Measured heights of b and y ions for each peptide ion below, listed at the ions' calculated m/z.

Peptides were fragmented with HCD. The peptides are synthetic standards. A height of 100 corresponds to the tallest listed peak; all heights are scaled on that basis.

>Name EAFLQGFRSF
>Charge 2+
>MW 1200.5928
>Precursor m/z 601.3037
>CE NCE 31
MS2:
'166.086' '3.0' <y1>
'201.087' '33.0' <b2>
'253.118' '5.0' <y2>
'348.155' '34.0' <b3>
'371.188' '5.0' <y6^2>
'409.219' '10.0' <y3>
'427.730' '4.0' <y7^2>
'461.239' '4.0' <b4>
'501.264' '2.0' <y8^2>
'556.288' '10.0' <y4>
'589.298' '1.0' <b5>
'613.309' '100.0' <y5>
'741.368' '85.0' <y6>
'854.452' '42.0' <y7>
'949.489' '2.0' <b8>
'1001.520' '17.0' <y8>
'1072.557' '1.0' <y9>

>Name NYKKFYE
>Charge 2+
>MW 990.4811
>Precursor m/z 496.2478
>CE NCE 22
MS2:
'148.060' '28.0' <y1>
'278.114' '33.0' <b2>
'311.124' '26.0' <y2>
'422.721' '41.0' <b6^2>
'439.226' '59.0' <y6^2>
'458.192' '5.0' <y3>
'534.303' '7.0' <b4>
'586.287' '19.0' <y4>
'681.372' '13.0' <b5>
'714.382' '100.0' <y5>
'844.435' '22.0' <b6>
'877.445' '16.0' <y6>

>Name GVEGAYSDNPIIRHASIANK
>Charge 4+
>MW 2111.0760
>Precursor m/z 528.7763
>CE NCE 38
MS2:
'147.113' '61.0' <y1>
'157.097' '100.0' <b2>
'261.156' '74.0' <y2>
'286.140' '5.0' <b3>
'332.193' '62.0' <y3>
'407.247' '16.0' <y11^3>
'445.277' '27.0' <y4>
'448.757' '13.0' <y8^2>
'505.299' '25.0' <y9^2>
'532.309' '30.0' <y5>
'561.841' '6.0' <y10^2>
'603.346' '20.0' <y6>
'610.367' '98.0' <y11^2>
'667.389' '60.0' <y12^2>
'724.902' '29.0' <y13^2>
'740.405' '12.0' <y7>
'768.418' '73.0' <y14^2>
'849.950' '14.0' <y15^2>
'896.506' '25.0' <y8>
'1009.590' '20.0' <y9>
'1219.727' '16.0' <y11>

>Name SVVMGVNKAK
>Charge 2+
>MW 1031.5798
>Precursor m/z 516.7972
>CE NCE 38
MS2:
'147.113' '13.0' <y1>
'187.108' '100.0' <b2>
'218.150' '7.0' <y2>
'286.176' '26.0' <b3>
'308.692' '2.0' <y6^2>
'346.245' '14.0' <y3>
'374.213' '7.0' <y7^2>
'408.226' '1.0' <b8^2>
'423.747' '5.0' <y8^2>
'460.288' '21.0' <y4>
'559.356' '9.0' <y5>
'573.307' '1.0' <b6>
'616.378' '75.0' <y6>
'747.418' '71.0' <y7>
'846.487' '42.0' <y8>

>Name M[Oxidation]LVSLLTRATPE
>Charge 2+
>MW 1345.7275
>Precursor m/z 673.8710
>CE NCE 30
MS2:
'148.060' '1.0' <y1>
'245.113' '100.0' <y2>
'261.127' '49.0' <b2>
'346.161' '5.0' <y3>
'360.195' '63.0' <b3>
'447.227' '5.0' <b4>
'465.776' '4.0' <b8^2>
'501.294' '5.0' <b9^2>
'551.818' '4.0' <b10^2>
'560.311' '2.0' <b5>
'573.299' '5.0' <y5>
'674.347' '17.0' <y6>
'787.431' '22.0' <y7>
'900.515' '12.0' <y8>
'930.544' '2.0' <b8>
'987.547' '63.0' <y9>
'1001.581' '3.0' <b9>
'1086.615' '31.0' <y10>
'1102.629' '32.0' <b10>
'1199.682' '2.0' <b11>